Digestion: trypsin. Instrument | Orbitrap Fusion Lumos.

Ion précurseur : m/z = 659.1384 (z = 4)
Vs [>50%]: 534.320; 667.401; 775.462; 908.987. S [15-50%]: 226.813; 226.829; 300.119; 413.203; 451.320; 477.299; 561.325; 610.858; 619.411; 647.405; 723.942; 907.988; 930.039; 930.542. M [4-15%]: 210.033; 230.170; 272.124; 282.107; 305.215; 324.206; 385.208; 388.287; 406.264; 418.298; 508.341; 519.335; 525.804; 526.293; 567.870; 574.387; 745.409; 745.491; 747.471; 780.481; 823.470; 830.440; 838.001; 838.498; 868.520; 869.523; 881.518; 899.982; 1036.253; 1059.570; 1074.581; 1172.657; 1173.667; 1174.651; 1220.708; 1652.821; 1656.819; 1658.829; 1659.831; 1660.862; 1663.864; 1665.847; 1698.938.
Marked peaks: 282.107: internal-PSD-H2O, 300.119: internal-PSD, 305.215: tag ion, 406.264: b1+, 413.203: internal-PSDL, 451.320: y1+, 477.299: b2+, 508.341: y2+, 525.804: y7++, 534.320: b3+, 561.325: y8++, 610.858: y9++, 619.411: a4+, 647.405: b4+, 667.401: y10++, 723.942: y11++, 747.471: a5+, 775.462: b5+, 780.481: y12++, 823.470: y5+, 838.001: y13++, 838.498: y13++ iso1, 881.518: y14++, 930.039: y15++, 930.542: y15++ iso1, 1074.581: b8+, 1220.708: y9+
Peptide call: [TMTpro]-TAGLQPSDLIIVAARPSMGK[TMTpro]
Certainty: very high
Elemental formula: C104[13C]14H203N27[15N]4O33S; Monoisotopic mass: 2632.5231 Da; Precursor error: +0.5 ppm; Intensity explained: 66%; Bond coverage: 16 of 19; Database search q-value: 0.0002; Residues the ladder does not order: A14-R15, P16-M18